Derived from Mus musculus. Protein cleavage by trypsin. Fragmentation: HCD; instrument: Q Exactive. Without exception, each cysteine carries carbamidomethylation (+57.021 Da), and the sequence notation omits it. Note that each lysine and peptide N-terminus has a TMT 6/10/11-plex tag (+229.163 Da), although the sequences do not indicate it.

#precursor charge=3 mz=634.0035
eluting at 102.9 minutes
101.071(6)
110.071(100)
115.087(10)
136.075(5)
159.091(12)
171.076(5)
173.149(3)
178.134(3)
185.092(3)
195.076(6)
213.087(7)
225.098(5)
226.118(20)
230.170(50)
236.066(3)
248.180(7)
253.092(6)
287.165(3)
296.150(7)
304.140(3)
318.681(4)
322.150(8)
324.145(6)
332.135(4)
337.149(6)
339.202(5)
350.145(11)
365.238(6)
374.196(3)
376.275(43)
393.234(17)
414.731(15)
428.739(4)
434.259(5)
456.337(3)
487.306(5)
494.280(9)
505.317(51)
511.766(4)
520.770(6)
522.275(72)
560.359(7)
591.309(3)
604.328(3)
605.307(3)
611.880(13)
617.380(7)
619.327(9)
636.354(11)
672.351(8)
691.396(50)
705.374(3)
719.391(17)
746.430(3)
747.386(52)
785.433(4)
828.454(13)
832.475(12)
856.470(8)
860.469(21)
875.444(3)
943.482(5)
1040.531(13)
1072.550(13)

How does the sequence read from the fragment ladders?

The precursor has m/z 634.0035 and charge 3+, which gives a neutral mass of 1898.989 Da.

Stepping through the y ions from the C-terminus, beginning from water plus a proton (19.018):
y1 376.275: +357.257 = K(+229.16)
y2 505.317: +129.042 = E
y3 691.396: +186.079 = W
y4 828.454: +137.058 = H
y5 943.482: +115.028 = D
y6 1040.531: +97.049 = P
Interval from the last y ion to the full peptide (MH+): 859.46 = a gap (residues unknown)

b ions, from the N-terminus, starting at a proton (1.007):
b1 393.234: +392.227 = Y with the terminal +229.16
b2 522.275: +129.041 = E
b3 619.327: +97.052 = P
b4 747.386: +128.059 = Q
b5 860.469: +113.083 = L/I
b7 1072.550: +212.081 = a gap (could be D + P, in either order)

Matched to YEPQLPDHWEK, 1898.993 Da calc. The ladders do not distinguish L from I.

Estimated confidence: 0.99
Marked peaks:
ion	m/z
immonium Q	101.071
immonium H	110.071
immonium Y	136.075
immonium W	159.091
internal-PD-CO	185.092
internal-PD	213.087
internal-DH-CO	225.098
internal-PQ	226.118
intact tag	230.170
internal-DH	253.092
internal-HW-CO	296.150
internal-HW	324.145
internal-PQL	339.202
internal-PDH	350.145
a1	365.238
y1	376.275
b1	393.234
y4²⁺	414.731
y2-H2O	487.306
a2	494.280
y2	505.317
y6-H2O²⁺	511.766
y6²⁺	520.770
b2	522.275
b8²⁺	605.307
b3	619.327
y3	691.396
a4	719.391
b4	747.386
y4	828.454
a5	832.475
b5	860.469
y5	943.482
y6	1040.531
b7	1072.550